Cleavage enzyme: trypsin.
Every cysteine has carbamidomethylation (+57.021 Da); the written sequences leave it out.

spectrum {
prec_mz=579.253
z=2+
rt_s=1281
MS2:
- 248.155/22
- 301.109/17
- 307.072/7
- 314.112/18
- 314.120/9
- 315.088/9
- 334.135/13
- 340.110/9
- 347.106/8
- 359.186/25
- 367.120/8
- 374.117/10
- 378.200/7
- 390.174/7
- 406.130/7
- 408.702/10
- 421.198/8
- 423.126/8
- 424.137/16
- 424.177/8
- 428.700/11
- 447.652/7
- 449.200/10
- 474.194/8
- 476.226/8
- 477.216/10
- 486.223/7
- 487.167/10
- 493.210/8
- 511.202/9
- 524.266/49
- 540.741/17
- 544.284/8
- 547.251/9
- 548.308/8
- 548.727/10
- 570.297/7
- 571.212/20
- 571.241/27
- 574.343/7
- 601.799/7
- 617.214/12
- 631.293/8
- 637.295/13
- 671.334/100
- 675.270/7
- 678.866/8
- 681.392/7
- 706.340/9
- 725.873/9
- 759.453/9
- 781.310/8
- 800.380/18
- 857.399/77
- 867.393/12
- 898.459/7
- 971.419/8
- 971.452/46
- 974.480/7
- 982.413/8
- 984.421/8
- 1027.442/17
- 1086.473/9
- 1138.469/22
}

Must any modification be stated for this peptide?
Modifications to report: none.

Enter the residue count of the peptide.
It has 10 residues.

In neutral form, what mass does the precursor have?
Neutral mass: 1156.491 Da; formula: (m/z − 1.00728) × 2.

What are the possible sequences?
  ADNGEFFETK: 99%

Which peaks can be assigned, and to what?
[(671.334, "y5"), (857.399, "y7"), (524.266, "y4"), (971.452, "y8"), (359.186, "y3-H2O"), (248.155, "y2"), (800.380, "y6"), (301.109, "b3"), (334.135, "int(GEF)"), (617.214, "b6-NH3"), (477.216, "y8-H2O++"), (487.167, "b5"), (1086.473, "y9"), (781.310, "b7"), (486.223, "y8++")]

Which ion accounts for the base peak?
The peak at m/z 671.334 comes from y5, that is, the last 5 residues (FFETK), charge 1+.

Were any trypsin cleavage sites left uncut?
None.

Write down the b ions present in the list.
b3, b5 and b7.